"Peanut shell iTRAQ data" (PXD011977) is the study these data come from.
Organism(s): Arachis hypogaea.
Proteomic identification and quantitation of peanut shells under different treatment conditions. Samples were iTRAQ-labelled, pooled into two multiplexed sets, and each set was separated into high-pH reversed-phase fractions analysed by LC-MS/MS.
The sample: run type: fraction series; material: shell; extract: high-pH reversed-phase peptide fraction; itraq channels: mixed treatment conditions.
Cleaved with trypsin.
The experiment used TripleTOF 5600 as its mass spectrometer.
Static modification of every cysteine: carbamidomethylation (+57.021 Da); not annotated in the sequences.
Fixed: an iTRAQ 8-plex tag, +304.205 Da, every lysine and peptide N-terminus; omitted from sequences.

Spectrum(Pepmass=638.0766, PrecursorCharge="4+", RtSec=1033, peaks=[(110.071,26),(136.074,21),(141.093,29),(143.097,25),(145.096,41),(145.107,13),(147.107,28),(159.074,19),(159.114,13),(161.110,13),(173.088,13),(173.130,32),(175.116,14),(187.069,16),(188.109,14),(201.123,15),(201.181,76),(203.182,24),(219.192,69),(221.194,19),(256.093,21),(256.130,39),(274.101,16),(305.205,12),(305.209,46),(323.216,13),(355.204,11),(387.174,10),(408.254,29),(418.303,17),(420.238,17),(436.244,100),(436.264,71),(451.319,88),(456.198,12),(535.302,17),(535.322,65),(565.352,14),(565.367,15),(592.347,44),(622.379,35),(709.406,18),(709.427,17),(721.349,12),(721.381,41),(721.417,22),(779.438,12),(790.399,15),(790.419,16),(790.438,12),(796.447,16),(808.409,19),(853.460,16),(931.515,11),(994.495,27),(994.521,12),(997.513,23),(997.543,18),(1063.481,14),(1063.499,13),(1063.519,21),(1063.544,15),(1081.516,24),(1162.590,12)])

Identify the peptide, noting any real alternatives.
MVGESADSVTATVGSGSSGNK - almost certain, 99%

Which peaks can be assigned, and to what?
{"y(1)": 451.32, "y(2)": 565.37, "y(3)": 622.38, "y(4)": 709.41, "y(5)": 796.45, "y(6)": 853.46, "y(8)": 997.51, "b(2)": 535.32, "b(3)": 592.35, "b(4)": 721.38, "b(5)": 808.41, "b(7)": 994.50, "b(8)": 1081.52, "b(5)-18": 790.40, "b(8)-18": 1063.50, "b(9)-18": 1162.59, "a(1)": 408.25, "int GES-18": 256.09, "int GES": 274.10}

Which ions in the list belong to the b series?
b2, b3, b4, b5, b7 and b8.